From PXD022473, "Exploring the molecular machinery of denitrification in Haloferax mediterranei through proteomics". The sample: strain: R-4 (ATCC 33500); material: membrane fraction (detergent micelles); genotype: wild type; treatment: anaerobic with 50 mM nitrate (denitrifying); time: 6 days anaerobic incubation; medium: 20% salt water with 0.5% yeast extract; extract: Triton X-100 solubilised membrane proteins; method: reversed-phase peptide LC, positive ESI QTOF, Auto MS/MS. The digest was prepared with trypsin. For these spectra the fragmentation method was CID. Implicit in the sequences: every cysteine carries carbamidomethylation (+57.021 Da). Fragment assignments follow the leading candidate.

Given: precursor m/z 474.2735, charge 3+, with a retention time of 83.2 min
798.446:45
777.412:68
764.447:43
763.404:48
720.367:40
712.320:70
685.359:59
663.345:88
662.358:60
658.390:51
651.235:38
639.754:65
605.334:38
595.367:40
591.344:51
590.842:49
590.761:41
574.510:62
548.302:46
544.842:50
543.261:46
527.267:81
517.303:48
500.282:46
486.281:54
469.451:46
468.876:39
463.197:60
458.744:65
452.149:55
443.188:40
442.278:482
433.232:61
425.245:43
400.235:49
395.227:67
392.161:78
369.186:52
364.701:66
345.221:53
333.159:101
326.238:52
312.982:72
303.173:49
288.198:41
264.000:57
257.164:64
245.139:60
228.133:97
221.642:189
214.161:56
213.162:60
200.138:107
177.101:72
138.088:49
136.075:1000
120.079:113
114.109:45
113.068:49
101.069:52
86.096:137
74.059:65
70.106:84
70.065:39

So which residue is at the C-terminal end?
R = arginine.

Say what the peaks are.
345.221 -> y3+, 442.278 -> y4+, 221.642 -> y4++, 605.334 -> y5+, 303.173 -> y5++, 662.358 -> y6+, 763.404 -> y7+, 333.159 -> b3+, 658.390 -> b6+, 257.164 -> y2-NH3+, 425.245 -> y4-NH3+, 486.281 -> y9-H2O++, 798.446 -> b8-H2O+, 177.101 -> a2+, 200.138 -> QV-CO internal, 228.133 -> QV internal, 70.065 -> immonium P, 74.059 -> immonium T, 86.096 -> immonium L/I, 101.069 -> immonium Q, 120.079 -> immonium F, 136.075 -> immonium Y

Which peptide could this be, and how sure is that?
GFQVLLTGYPAVR (firm, 99%)

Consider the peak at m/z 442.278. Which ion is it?
The peak at m/z 442.278 is y4+: the last 4 residues (PAVR), charge 1+.